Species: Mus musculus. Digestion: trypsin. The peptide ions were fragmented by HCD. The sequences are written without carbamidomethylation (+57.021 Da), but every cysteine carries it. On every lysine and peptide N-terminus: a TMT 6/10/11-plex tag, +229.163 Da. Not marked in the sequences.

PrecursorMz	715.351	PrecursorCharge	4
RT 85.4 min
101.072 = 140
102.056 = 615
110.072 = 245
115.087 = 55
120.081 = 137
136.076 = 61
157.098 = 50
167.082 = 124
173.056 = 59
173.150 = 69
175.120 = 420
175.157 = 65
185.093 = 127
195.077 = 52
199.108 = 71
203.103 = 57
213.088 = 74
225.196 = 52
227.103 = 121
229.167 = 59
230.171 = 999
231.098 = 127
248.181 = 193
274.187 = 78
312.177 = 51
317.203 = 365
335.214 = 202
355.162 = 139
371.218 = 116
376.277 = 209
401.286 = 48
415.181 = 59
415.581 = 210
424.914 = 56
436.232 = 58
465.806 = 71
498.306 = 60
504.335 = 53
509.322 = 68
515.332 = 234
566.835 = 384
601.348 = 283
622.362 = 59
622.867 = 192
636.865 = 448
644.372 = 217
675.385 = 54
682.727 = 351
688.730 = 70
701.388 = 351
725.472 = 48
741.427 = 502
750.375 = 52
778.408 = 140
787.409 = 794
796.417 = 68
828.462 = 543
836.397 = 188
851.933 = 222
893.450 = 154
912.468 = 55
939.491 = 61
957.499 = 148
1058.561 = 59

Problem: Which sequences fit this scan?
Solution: TLKESDS(+79.97)AEGDETESPEQLVR, probability 0.98

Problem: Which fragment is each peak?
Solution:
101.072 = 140 imm(Q)
102.056 = 615 imm(E)
110.072 = 245 ?
115.087 = 55 ?
120.081 = 137 ?
136.076 = 61 ?
157.098 = 50 int. SP-28
167.082 = 124 int. SP-18
173.056 = 59 int. GD
173.150 = 69 ?
175.120 = 420 y1
175.157 = 65 ?
185.093 = 127 int. SP
195.077 = 52 ?
199.108 = 71 int. PE-28
203.103 = 57 int. ET-28
213.088 = 74 int. ET-18
225.196 = 52 ?
227.103 = 121 int. PE
229.167 = 59 ?
230.171 = 999 intact tag
231.098 = 127 int. ET
248.181 = 193 ?
274.187 = 78 y2
312.177 = 51 ?
317.203 = 365 ?
335.214 = 202 ?
355.162 = 139 int. PEQ
371.218 = 116 y6^2
376.277 = 209 ?
401.286 = 48 b3^2
415.181 = 59 int. TESP
415.581 = 210 ?
424.914 = 56 ?
436.232 = 58 ?
465.806 = 71 b4^2
498.306 = 60 y4-17
504.335 = 53 ?
509.322 = 68 b5^2
515.332 = 234 y4
566.835 = 384 b6^2
601.348 = 283 b7-98^2
622.362 = 59 ?
622.867 = 192 ?
636.865 = 448 b8-98^2
644.372 = 217 y5
675.385 = 54 ?
682.727 = 351 ?
688.730 = 70 ?
701.388 = 351 b9-98^2
725.472 = 48 ?
741.427 = 502 y6
750.375 = 52 b9^2
778.408 = 140 ?
787.409 = 794 b11-98^2
796.417 = 68 ?
828.462 = 543 y7
836.397 = 188 b11^2
851.933 = 222 b12-98^2
893.450 = 154 ?
912.468 = 55 ?
939.491 = 61 y8-18
957.499 = 148 y8
1058.561 = 59 y9

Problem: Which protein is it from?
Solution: DENN domain-containing protein 1A (Dennd1a, Q8K382), residues 532 to 552 (other genes whose proteins hold it: 1).